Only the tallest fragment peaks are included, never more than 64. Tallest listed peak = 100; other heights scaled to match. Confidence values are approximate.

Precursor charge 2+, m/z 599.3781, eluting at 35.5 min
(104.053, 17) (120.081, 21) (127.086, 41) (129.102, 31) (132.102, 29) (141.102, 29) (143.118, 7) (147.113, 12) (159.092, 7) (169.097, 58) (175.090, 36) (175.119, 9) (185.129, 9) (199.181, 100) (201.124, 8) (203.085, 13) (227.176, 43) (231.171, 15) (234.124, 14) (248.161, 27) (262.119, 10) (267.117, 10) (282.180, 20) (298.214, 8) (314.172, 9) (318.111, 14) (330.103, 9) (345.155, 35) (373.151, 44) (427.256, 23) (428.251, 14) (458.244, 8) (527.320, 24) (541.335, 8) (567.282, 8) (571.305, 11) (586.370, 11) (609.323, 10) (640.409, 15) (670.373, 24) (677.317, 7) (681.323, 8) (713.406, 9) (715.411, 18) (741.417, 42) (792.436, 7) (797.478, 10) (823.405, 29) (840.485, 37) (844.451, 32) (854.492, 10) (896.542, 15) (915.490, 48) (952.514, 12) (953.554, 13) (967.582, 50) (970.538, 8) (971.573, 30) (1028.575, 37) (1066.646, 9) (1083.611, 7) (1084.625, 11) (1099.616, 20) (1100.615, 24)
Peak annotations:
132.102: y1
231.171: y2
314.172: b3
427.256: b4
854.492: b8
967.582: b9
1066.646: b10
527.320: y5-18
640.409: y6-18
Interpretation: EALLILNSIVL - 55%
Precursor neutral mass: 1196.742 Da

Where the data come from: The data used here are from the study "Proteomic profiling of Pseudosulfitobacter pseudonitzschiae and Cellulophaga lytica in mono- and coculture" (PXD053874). The study covers Cellulophaga lytica and Pseudosulfitobacter pseudonitzschiae. Conditions of this sample: material: cells from agar colonies; medium: RMAR agar (1.2% agar). The proteins underwent trypsin digestion. Instrument used: Orbitrap Exploris 480. Fragmentation used: HCD.